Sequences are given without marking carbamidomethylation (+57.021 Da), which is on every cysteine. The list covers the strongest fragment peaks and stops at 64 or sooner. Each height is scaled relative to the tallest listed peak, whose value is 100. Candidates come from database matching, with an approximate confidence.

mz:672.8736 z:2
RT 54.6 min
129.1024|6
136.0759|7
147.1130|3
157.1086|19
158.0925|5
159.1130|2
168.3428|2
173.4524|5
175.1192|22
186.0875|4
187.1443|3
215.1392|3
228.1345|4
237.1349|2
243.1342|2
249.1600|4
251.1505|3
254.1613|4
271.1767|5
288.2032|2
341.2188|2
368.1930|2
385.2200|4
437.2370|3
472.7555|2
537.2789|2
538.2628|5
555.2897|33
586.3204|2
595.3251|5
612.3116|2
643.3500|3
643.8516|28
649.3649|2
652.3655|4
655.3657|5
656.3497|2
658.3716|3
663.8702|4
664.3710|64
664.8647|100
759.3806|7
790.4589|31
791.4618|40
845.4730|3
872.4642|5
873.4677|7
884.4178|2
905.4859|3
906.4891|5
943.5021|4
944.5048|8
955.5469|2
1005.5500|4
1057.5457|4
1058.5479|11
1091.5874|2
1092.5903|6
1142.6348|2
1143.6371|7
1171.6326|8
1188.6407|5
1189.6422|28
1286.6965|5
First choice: RPSVDGFLANLR
Assignment confidence: 99%
Modified residues: none; Formula: C59H97N19O17; Monoisotopic mass: 1343.7310 Da; Precursor error: +1.2 ppm; Share of listed intensity explained: 29%; Measured neutral mass: 1343.733 Da
Peaks accounted for:
129.1024|6 "unassigned"
136.0759|7 "unassigned"
147.1130|3 "unassigned"
157.1086|19 "y1-H2O"
158.0925|5 "y1-NH3"
159.1130|2 "unassigned"
168.3428|2 "unassigned"
173.4524|5 "unassigned"
175.1192|22 "y1"
186.0875|4 "unassigned"
187.1443|3 "unassigned"
215.1392|3 "unassigned"
228.1345|4 "unassigned"
237.1349|2 "b2-NH3"
243.1342|2 "unassigned"
249.1600|4 "unassigned"
251.1505|3 "unassigned"
254.1613|4 "b2"
271.1767|5 "y2-NH3"
288.2032|2 "y2"
341.2188|2 "unassigned"
368.1930|2 "unassigned"
385.2200|4 "y3-NH3"
437.2370|3 "unassigned"
472.7555|2 "unassigned"
537.2789|2 "b5-H2O"
538.2628|5 "b5-NH3"
555.2897|33 "b5"
586.3204|2 "unassigned"
595.3251|5 "unassigned"
612.3116|2 "b6"
643.3500|3 "unassigned"
643.8516|28 "unassigned"
649.3649|2 "unassigned"
652.3655|4 "unassigned"
655.3657|5 "unassigned"
656.3497|2 "unassigned"
658.3716|3 "unassigned"
663.8702|4 "prec-H2O(2+)"
664.3710|64 "unassigned"
664.8647|100 "unassigned"
759.3806|7 "b7"
790.4589|31 "y7"
791.4618|40 "unassigned"
845.4730|3 "unassigned"
872.4642|5 "b8"
873.4677|7 "unassigned"
884.4178|2 "unassigned"
905.4859|3 "y8"
906.4891|5 "unassigned"
943.5021|4 "b9"
944.5048|8 "unassigned"
955.5469|2 "unassigned"
1005.5500|4 "unassigned"
1057.5457|4 "b10"
1058.5479|11 "unassigned"
1091.5874|2 "y10"
1092.5903|6 "unassigned"
1142.6348|2 "unassigned"
1143.6371|7 "unassigned"
1171.6326|8 "unassigned"
1188.6407|5 "y11"
1189.6422|28 "unassigned"
1286.6965|5 "unassigned"

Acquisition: Species in the dataset: Sulfurospirillum multivorans and Sulfurospirillum cavolei NBRC 109482. Recorded for this sample: material: cells; extract: crude extract, short SDS gel cleanup. The proteins had been digested by trypsin. The fragmentation method was HCD, and the measurements were made on Orbitrap Fusion.